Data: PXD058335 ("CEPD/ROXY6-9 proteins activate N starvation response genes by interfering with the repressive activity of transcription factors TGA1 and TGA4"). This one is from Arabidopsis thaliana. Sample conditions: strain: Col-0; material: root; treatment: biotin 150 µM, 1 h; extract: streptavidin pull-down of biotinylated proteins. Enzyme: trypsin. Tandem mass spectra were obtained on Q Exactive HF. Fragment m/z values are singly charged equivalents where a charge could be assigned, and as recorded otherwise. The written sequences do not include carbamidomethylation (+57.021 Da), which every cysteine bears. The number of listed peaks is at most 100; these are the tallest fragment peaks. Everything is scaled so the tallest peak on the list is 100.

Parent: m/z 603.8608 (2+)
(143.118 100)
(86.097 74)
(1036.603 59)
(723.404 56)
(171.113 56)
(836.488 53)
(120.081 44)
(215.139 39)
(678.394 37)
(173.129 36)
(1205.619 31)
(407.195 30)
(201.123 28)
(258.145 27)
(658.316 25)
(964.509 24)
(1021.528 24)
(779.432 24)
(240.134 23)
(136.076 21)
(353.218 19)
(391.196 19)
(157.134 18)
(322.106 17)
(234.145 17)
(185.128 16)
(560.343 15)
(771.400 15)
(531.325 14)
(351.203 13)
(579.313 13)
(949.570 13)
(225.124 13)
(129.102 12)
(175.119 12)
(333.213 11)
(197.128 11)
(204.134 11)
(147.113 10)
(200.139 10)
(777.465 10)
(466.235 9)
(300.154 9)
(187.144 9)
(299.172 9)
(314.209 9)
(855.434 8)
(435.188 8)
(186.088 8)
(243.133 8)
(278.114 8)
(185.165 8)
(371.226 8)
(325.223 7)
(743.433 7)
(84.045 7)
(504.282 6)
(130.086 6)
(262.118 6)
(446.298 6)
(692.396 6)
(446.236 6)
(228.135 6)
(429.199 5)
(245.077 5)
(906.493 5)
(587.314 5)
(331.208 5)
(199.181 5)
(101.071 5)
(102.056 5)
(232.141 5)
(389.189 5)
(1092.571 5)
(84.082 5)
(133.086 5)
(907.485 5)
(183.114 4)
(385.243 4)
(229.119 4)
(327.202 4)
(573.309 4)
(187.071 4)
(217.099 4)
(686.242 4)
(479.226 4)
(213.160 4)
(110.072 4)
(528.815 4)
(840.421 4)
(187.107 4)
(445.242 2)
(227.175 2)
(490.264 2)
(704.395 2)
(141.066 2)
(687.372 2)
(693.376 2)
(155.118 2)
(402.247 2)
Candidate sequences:
1. AVSLLYNLVSK, 99%
PTMs: none
Precursor mass error: +4.2 ppm
Intensity explained: 53%
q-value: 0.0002
Measured neutral mass: 1205.707 Da
Order not shown by the fragments: A1-V2
Assignments:
* 84.082 = imm K-17
* 86.097 = imm L/I
* 129.102 = y1-18
* 130.086 = y1-17
* 136.076 = imm Y
* 143.118 = a2
* 147.113 = y1
* 171.113 = b2
* 173.129 = int SL-28
* 183.114 = int SL-18
* 185.165 = int LV-28
* 187.107 = int VS
* 199.181 = int LL-28
* 200.139 = int NL-28
* 201.123 = int SL
* 213.160 = int LV
* 227.175 = int LL
* 228.135 = int NL
* 234.145 = y2
* 240.134 = b3-18
* 258.145 = b3
* 278.114 = int YN
* 314.209 = int SLL
* 327.202 = int NLV
* 333.213 = y3
* 353.218 = b4-18
* 371.226 = b4
* 391.196 = int LYN
* 446.298 = y4
* 490.264 = int YNLV
* 504.282 = int LLYN
* 560.343 = y5
* 723.404 = y6
* 836.488 = y7
* 949.570 = y8
* 1036.603 = y9